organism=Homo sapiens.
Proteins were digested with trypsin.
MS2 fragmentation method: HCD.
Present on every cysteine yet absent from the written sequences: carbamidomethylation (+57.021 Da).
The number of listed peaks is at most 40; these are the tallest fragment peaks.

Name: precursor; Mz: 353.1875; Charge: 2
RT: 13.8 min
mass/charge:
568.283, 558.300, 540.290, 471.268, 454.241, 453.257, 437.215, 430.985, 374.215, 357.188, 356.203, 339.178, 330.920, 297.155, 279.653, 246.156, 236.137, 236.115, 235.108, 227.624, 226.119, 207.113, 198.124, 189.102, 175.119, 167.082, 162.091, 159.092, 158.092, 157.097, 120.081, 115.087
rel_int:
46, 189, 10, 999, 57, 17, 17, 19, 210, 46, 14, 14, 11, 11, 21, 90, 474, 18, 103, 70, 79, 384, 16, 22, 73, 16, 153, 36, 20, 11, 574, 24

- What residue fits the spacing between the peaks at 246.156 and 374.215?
  The step is 128.059; glutamine (Q) has residue mass 128.059 and matches it.

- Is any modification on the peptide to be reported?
  None to report.

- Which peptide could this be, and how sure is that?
  - FSPQAR	confident

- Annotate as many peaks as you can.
  120.081 immonium F
158.092 y1-NH3
175.119 y1
198.124 internal PQ-CO
207.113 a2
226.119 internal PQ
227.624 y4-NH3++
235.108 b2
236.137 y4++
246.156 y2
279.653 y5++
297.155 internal PQA
356.203 y3-H2O
357.188 y3-NH3
374.215 y3
453.257 y4-H2O
454.241 y4-NH3
471.268 y4
540.290 y5-H2O
558.300 y5

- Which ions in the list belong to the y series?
  y1, y2, y3, y4 and y5.

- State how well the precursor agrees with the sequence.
  Compared with the calculated m/z (353.1876), the error amounts to -0.2 ppm.